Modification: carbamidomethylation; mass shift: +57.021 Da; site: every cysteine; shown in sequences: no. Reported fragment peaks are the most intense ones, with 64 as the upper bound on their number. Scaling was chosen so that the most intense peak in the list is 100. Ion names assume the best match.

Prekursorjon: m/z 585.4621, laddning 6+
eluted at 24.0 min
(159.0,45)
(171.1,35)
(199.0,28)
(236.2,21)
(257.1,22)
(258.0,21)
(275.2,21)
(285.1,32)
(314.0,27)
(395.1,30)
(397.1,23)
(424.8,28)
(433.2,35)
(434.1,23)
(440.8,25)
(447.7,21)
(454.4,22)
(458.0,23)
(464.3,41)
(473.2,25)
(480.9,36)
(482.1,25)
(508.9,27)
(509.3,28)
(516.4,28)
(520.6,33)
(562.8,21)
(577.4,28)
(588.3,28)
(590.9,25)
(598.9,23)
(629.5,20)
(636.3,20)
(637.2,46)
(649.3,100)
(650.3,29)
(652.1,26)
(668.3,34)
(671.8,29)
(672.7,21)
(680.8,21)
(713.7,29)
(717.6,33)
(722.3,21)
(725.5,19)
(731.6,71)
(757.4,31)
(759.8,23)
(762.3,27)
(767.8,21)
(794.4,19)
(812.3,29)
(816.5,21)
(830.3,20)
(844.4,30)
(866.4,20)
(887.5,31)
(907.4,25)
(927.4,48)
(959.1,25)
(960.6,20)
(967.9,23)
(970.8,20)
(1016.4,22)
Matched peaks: 159.0 = immonium W, 257.1 = y2-H2O, 275.2 = y2, 395.1 = b4-NH3, 433.2 = y4, 464.3 = y8^2, 509.3 = b5-H2O, 588.3 = b11^2, 649.3 = y6, 650.3 = y6 isotope, 794.4 = y7-H2O, 812.3 = y7, 927.4 = y8, 960.6 = b9-NH3, 967.9 = b18^2
Possible identities:
1. QGLLDKHGKPTDSTPATWKQEYVDYSESAKK - 90%
Mods: none | Chemical formula: C155H239N41O52 | Calculated mass: 3506.7318 Da | Mass error: -0.8 ppm | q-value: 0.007 | Observed mass: 3506.729 Da | Order not shown by the fragments: Q1-T11, D12-W18, K19-V23, S26-E27, S28-A29

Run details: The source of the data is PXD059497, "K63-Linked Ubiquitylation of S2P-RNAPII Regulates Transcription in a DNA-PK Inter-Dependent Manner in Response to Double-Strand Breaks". organism=Homo sapiens. Cell lysis, immunoprecipitation with anti-S2P-RNAPII or IgG, on-bead digestion; EvoSep ONE LC coupled to Orbitrap Fusion Lumos with FAIMS Pro, label-free quantitation. Experimental condition: strain: U2OS; material: cell lysate immunoprecipitate; treatment: neocarzinostatin; time: 2 h; antibody: control IgG; extract: immunoprecipitation, on-bead digestion. Protease for the digest: trypsin. Spectra from Orbitrap Fusion Lumos, fragmentation method HCD. MS2 resolution: low (0.5 m/z tolerance).